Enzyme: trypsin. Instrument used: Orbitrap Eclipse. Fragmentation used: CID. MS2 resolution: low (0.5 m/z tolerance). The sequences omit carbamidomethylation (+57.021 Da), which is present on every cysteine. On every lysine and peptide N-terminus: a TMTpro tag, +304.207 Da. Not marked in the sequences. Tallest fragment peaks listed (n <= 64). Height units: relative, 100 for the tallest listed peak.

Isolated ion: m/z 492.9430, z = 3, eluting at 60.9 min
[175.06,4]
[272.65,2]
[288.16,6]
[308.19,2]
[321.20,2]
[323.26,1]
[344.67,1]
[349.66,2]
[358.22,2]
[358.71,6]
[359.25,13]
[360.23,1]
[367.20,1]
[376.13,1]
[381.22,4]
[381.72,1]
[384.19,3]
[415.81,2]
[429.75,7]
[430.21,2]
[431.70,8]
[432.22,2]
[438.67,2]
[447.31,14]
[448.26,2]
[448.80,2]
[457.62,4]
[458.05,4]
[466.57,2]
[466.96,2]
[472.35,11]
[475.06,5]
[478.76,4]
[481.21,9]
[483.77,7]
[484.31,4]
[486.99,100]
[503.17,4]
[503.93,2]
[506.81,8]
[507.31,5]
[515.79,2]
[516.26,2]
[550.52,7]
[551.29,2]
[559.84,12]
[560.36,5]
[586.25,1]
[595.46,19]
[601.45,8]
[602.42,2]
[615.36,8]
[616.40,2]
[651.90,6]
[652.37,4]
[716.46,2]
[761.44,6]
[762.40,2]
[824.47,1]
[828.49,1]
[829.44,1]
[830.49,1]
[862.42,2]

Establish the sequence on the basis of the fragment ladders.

Given a precursor m/z of 492.9430 and a charge of 3+, the neutral mass equals 1475.807 Da.

y ladder from the C-terminus, baseline water + proton = 19.018:
y1 175.06: +156.04 = R
y2 288.16: +113.10 = L/I
y3 359.25: +71.09 = A
y4 472.35: +113.10 = L/I
y5 601.45: +129.10 = E
y6 761.44: +159.99 = C(+57.02)
y7 862.42: +100.98 = T
From: last y ion; to: whole peptide (MH+); difference: 614.39 = a mass that would fit F + Y, or M(+15.99) + Y, after taking off the terminal +304.21

b fragments, read from the N-terminus, starting with one proton (1.007):
b2 447.31: +446.30 = possibly A + A, after taking off the terminal +304.21
b4 615.36: +168.05 = a mass that would fit A + P
b5 716.46: +101.10 = T

The steps fix (446.30 Da)(168.05 Da)TCELALR, where a mass stands for residues that they leave open. L = Leu or Ile.

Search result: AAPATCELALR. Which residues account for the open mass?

- [TMTpro]-AA: calculated 446.281, observed 446.30
- PA: calculated 168.090, observed 168.05
Calculated mass 1475.809 Da; observed 1475.807 Da.

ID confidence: 99%
Peak assignments:
* 486.99 = parent-H2O+++
* 595.46 = b9++
* 447.31 = b2+
* 359.25 = y3+
* 559.84 = b8++
* 472.35 = y4+
* 506.81 = y9-H2O++
* 615.36 = b4+
* 431.70 = y7++
* 601.45 = y5+
* 429.75 = b6-H2O++
* 358.71 = b5++
* 761.44 = y6+
* 651.90 = b10++
* 288.16 = y2+
* 381.22 = y6++
* 175.06 = y1+
* 716.46 = b5+
* 515.79 = y9++
* 862.42 = y7+
* 602.42 = y5+ M+1
* 448.26 = b2+ M+1
* 616.40 = b4+ M+1
* 762.40 = y6+ M+1
* 360.23 = y3+ M+1